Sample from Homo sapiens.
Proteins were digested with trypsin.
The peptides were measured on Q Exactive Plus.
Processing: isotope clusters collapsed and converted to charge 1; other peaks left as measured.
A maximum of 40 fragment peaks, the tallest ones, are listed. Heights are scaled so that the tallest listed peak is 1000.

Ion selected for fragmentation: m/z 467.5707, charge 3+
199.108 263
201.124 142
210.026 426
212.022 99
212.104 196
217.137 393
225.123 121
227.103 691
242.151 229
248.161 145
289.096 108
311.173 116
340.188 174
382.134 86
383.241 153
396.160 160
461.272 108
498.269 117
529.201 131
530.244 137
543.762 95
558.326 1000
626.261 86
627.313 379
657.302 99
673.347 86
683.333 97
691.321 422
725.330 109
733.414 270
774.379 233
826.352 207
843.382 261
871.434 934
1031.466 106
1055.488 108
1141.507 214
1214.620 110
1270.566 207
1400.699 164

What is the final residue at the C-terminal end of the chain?
Lysine [K].

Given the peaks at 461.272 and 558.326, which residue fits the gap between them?
The gap is 97.054, which matches proline (P), residue mass 97.053.

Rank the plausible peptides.
WKHEFDPNVTK
Assignment confidence: 0.99

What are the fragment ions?
| m/z | ion |
|---|---|
| 248.161 | y2 |
| 311.173 | PNV internal |
| 461.272 | y4 |
| 529.201 | HEFD internal |
| 543.762 | y9^2 |
| 558.326 | y5 |
| 673.347 | y6 |
| 826.352 | b6-NH3 |
| 843.382 | b6 |
| 1214.620 | y10 |
| 1400.699 | prec |

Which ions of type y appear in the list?
y2, y4, y5, y6, y9 and y10.

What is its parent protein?
Serpin A12 (SERPINA12, Q8IW75), residues 214 to 224.

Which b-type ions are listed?
b6.

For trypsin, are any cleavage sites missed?
1 missed: after K2.